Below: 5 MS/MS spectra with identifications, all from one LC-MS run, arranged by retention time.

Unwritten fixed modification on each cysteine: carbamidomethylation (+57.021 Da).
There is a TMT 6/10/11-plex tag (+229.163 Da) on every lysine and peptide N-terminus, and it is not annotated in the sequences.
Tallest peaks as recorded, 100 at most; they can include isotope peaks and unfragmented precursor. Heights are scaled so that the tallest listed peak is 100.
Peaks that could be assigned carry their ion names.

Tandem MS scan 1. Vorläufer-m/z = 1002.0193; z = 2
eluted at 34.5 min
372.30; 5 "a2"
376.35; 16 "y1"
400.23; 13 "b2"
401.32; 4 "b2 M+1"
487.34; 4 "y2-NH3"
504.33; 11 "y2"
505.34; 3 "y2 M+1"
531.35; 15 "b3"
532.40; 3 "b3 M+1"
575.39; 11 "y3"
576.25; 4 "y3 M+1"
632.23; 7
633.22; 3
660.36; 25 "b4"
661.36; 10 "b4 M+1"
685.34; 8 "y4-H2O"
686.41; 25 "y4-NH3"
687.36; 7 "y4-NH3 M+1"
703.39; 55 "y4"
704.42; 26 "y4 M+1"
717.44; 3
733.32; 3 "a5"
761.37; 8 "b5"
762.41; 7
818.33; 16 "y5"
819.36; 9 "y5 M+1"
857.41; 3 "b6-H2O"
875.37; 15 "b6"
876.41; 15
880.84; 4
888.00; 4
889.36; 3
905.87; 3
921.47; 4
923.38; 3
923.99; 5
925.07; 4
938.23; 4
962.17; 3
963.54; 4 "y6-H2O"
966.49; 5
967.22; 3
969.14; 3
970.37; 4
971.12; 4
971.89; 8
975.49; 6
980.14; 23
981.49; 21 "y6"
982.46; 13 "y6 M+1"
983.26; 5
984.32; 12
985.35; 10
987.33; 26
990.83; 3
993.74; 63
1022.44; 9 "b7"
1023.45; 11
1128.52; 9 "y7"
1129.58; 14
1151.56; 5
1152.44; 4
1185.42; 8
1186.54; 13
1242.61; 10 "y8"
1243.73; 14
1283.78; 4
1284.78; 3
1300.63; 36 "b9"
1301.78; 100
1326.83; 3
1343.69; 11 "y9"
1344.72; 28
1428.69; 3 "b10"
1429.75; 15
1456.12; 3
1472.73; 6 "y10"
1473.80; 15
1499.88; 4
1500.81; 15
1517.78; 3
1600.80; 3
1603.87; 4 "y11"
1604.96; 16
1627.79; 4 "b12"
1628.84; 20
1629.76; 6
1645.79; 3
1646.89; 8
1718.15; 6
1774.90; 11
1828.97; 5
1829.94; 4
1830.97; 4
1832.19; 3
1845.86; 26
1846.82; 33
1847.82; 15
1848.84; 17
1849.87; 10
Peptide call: GLMETNFYDQAQK (confidence 0.99)
PTMs: only the fixed ones | Share of listed intensity explained: 38% | Protein match: Tetratricopeptide repeat protein 38 (Ttc38, A3KMP2) | Protein positions: 185-197

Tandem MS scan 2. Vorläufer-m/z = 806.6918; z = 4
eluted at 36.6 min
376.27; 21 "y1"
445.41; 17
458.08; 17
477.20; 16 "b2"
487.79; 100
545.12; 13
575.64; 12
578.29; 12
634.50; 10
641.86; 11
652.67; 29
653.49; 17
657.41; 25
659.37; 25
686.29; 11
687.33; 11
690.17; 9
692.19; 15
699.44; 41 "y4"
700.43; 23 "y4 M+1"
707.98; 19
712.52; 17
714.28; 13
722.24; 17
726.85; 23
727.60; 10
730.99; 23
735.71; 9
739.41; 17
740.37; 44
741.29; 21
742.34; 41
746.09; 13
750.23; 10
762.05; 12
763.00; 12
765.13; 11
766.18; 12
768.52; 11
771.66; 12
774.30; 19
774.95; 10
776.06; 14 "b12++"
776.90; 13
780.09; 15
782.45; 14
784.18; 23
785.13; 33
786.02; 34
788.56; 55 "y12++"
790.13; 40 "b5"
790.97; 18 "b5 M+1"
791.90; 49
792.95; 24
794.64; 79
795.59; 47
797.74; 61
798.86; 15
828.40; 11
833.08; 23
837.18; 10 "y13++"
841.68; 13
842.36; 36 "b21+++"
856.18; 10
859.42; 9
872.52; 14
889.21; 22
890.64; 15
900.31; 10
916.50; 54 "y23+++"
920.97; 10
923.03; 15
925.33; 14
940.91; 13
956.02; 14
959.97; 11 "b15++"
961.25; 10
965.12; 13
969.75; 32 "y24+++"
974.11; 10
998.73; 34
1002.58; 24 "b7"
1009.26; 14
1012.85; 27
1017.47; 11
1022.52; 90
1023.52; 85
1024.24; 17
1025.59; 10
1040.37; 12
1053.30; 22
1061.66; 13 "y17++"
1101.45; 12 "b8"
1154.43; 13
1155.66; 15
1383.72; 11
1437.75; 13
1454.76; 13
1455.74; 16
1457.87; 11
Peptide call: SCPSEVLVCTTSPDRPGPPTRPLIK isolated at M+1 (confidence 0.99)
PTMs: only the fixed ones | Share of listed intensity explained: 19% | Protein match: Fibronectin type III domain-containing protein 3B (Fndc3b, Q6NWW9) | Protein positions: 560-584

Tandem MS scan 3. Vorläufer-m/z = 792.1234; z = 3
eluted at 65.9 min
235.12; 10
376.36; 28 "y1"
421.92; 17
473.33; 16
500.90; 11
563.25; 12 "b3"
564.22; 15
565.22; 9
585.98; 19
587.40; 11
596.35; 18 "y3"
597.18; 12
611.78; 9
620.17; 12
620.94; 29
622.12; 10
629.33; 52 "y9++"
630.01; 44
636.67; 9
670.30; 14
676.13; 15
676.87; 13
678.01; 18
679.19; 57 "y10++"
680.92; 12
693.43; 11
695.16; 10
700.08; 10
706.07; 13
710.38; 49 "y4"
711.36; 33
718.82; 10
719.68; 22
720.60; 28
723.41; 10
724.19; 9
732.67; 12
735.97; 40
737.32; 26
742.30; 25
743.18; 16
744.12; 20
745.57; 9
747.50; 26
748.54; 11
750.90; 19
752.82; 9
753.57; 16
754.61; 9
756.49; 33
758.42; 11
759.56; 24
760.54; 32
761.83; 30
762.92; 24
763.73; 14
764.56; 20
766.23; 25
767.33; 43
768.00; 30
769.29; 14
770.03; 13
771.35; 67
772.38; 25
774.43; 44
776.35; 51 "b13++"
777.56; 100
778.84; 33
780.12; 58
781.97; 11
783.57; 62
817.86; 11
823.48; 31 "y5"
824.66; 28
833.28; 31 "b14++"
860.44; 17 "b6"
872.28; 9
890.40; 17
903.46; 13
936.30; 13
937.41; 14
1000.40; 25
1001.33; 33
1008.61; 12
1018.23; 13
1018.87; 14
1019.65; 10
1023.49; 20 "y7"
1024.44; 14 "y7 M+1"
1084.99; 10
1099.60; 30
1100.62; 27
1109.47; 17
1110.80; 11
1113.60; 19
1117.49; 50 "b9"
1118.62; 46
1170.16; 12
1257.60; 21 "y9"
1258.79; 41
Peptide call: IGYPTVASVPHSIINGYK (confidence 0.99)
PTMs: only the fixed ones | Share of listed intensity explained: 20% | Protein match: Large ribosomal subunit protein uL10 (Rplp0, P14869) | Protein positions: 229-246

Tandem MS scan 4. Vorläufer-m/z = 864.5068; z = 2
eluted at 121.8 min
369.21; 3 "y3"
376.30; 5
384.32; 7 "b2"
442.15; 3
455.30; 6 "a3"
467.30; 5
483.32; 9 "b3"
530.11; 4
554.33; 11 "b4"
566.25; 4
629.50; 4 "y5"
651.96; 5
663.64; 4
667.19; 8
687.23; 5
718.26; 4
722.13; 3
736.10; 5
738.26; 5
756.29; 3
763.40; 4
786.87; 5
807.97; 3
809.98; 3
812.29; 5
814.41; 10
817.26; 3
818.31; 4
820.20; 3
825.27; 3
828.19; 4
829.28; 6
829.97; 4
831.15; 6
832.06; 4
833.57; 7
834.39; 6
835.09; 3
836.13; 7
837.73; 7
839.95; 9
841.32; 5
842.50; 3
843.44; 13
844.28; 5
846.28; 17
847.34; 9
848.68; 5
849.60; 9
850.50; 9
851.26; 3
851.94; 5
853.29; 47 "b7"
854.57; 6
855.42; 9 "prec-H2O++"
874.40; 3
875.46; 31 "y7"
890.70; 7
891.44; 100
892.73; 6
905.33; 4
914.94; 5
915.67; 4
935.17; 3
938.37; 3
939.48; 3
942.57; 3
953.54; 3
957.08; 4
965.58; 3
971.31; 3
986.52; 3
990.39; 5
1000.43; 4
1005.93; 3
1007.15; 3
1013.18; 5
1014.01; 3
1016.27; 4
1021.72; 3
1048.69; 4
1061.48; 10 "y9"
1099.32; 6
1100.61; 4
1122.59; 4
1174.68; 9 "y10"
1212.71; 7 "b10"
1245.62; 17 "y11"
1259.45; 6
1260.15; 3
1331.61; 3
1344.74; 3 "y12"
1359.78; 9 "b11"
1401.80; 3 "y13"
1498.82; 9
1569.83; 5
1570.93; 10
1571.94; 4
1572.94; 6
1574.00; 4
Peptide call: PGVAIADFVIFPPR (confidence 0.99)
PTMs: only the fixed ones | Share of listed intensity explained: 26% | Protein match: Homogentisate 1,2-dioxygenase (Hgd, O09173) | Protein positions: 308-321

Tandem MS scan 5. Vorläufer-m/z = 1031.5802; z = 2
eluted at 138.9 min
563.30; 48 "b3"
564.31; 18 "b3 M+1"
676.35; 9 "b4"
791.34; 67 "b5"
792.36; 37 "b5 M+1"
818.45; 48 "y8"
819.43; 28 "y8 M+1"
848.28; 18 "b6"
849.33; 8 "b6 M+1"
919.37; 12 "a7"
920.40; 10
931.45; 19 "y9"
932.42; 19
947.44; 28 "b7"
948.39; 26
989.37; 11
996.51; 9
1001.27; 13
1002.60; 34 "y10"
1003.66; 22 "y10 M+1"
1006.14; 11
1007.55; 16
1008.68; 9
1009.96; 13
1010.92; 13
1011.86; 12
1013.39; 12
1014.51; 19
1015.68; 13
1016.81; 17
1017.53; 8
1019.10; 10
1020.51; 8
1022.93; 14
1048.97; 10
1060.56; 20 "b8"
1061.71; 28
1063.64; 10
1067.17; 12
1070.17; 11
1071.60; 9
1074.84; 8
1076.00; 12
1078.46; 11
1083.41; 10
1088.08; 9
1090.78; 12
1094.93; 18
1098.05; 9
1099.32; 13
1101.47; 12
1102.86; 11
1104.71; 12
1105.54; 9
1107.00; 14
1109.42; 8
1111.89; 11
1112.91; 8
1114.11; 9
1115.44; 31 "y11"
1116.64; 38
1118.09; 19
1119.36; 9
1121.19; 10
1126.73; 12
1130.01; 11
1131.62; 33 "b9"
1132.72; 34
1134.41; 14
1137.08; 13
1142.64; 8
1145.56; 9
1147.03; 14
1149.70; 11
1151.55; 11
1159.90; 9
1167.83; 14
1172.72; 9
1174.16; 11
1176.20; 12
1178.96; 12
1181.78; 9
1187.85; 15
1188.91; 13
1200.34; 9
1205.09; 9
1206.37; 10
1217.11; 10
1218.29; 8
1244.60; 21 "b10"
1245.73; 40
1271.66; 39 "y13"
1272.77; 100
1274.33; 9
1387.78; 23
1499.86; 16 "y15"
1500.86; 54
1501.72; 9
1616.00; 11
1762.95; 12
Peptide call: AFDLDGVLALPSIAGAFR (confidence 0.90)
PTMs: only the fixed ones | Share of listed intensity explained: 32% | Protein match: Bifunctional epoxide hydrolase 2 (Ephx2, P34914) | Protein positions: 7-24

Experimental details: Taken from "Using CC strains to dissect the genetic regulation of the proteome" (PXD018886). The sample was sourced from Mus musculus. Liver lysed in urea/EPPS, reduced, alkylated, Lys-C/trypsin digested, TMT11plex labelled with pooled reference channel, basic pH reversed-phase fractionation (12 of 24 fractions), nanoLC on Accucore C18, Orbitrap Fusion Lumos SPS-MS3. Sample details: material: liver; strain: Collaborative Cross inbred strains (mixed); mixed: 10 Collaborative Cross mice of both sexes plus pooled reference channel. Enzyme: trypsin. Fragmentation: CID; instrument: Orbitrap Fusion Lumos. Fragment m/z values are accurate only to about 0.5.